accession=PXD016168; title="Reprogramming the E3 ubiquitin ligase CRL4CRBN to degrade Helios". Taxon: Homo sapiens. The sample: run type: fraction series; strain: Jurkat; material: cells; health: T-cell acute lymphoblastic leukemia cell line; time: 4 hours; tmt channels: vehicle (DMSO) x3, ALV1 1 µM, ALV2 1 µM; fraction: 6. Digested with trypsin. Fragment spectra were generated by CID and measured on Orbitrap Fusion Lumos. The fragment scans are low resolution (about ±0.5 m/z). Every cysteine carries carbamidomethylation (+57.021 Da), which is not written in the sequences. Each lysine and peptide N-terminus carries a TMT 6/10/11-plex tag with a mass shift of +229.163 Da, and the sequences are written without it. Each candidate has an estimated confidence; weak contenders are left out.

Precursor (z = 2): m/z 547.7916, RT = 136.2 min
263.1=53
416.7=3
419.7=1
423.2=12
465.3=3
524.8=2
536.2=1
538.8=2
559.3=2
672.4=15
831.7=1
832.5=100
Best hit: TVEICPF (confidence 98%)
PTMs: only the fixed ones | Molecular formula: C47[13C]4H80N9[15N]O14S | Monoisotopic mass: 1093.5681 Da | Precursor mass error: +0.5 ppm | Cleavages seen: 3 of 6 | Source protein: Targeting protein for Xklp2 (TPX2, Q9ULW0) | Neutral mass: 1093.569 Da | Termini: one end was not made by the enzyme | Order not shown by the fragments: T1-E3, P6-F7
Ion assignments: y2 (263.1), y3 (423.2), y4 (536.2), b3 (559.3), b4 (672.4), b5 (832.5), parent-H2O 2+ (538.8)